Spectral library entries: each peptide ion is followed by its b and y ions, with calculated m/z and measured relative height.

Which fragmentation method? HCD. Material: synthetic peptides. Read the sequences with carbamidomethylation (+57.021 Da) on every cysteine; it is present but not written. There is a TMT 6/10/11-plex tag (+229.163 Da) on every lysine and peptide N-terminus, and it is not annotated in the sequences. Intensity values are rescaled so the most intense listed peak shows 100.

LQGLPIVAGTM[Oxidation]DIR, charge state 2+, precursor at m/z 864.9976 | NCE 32
175.119 = 16 y1
288.203 = 100 y2
343.254 = 31 b1
403.230 = 3 y3
471.313 = 23 b2
528.334 = 28 b3
641.418 = 67 b4
708.334 = 3 y6
738.471 = 2 b5
779.372 = 3 y7
851.555 = 16 b6
878.440 = 3 y8
950.624 = 15 b7
1021.661 = 10 b8
1078.682 = 3 b9
1088.577 = 22 y10
1179.730 = 3 b10
1201.661 = 1 y11
1258.682 = 6 y12
1386.741 = 6 y13
1441.792 = 8 b12

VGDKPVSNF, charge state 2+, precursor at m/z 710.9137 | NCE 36
166.086 = 1 y1
280.129 = 1 y2
329.239 = 19 b1
367.161 = 2 y3
386.260 = 5 b2
429.776 = 24 b4++
478.302 = 10 b5++
501.287 = 100 b3
527.837 = 33 b6++
563.282 = 10 y5
571.353 = 20 b7++
628.374 = 36 b8++
858.545 = 7 b4
920.540 = 53 y6
955.598 = 2 b5
1035.567 = 4 y7
1054.666 = 2 b6
1092.589 = 25 y8

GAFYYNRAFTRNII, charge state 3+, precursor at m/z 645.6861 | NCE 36
120.081 = 18 Imm-F
132.102 = 19 y1
245.186 = 7 y2
287.192 = 6 b1
358.229 = 26 b2
359.229 = 6 y3
495.796 = 9 y8++
505.297 = 85 b3
551.288 = 47 b7++
552.817 = 5 y9++
586.806 = 16 b8++
616.378 = 20 y5
634.349 = 10 y10++
660.340 = 29 b9++
668.361 = 100 b4
710.864 = 27 b10++
715.881 = 3 y11++
763.446 = 29 y6
788.915 = 5 b11++
789.415 = 11 y12++
824.933 = 12 y13++
831.424 = 24 b5
834.483 = 47 y7
945.467 = 9 b6

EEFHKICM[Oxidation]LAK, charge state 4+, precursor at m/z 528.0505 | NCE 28
224.160 = 2 y2++
280.702 = 2 y3++
354.220 = 5 y4++
359.213 = 3 b1
376.276 = 45 y1
377.218 = 76 b5+++
386.695 = 29 b4++
414.913 = 56 b6+++
434.235 = 14 y5++
447.313 = 92 y2
468.257 = 61 b7+++
488.255 = 29 b2
490.777 = 10 y6++
492.293 = 9 y8+++
517.268 = 100 b8+++
541.316 = 27 y9+++
554.963 = 54 b9+++
560.397 = 48 y3
565.324 = 40 b5++
578.642 = 15 b10+++
621.866 = 26 b6++
635.324 = 20 b3
669.406 = 16 y7++
701.881 = 7 b7++
707.432 = 13 y4
772.383 = 1 b4
775.399 = 3 b8++
831.941 = 1 b9++
867.463 = 10 y5
980.547 = 3 y6

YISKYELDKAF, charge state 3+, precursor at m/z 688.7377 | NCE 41
393.234 = 97 b1
475.807 = 15 b4++
506.318 = 46 b2
557.339 = 11 b5++
593.350 = 27 b3
594.381 = 100 y3
621.860 = 33 b6++
678.402 = 7 b7++
709.408 = 20 y4
735.916 = 61 b8++
779.948 = 10 y9++
822.492 = 31 y5
836.490 = 33 y10++
951.535 = 11 y6
1114.598 = 14 y7

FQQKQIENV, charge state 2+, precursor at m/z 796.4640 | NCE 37
232.129 = 5 y2
377.239 = 34 b1
495.810 = 31 b4++
505.297 = 24 b2
559.840 = 100 b5++
616.382 = 45 b6++
633.356 = 17 b3
680.903 = 58 b7++
737.925 = 35 b8++
959.572 = 8 y6
990.614 = 4 b4
1087.631 = 5 y7
1118.672 = 5 b5
1215.689 = 6 y8
1231.756 = 1 b6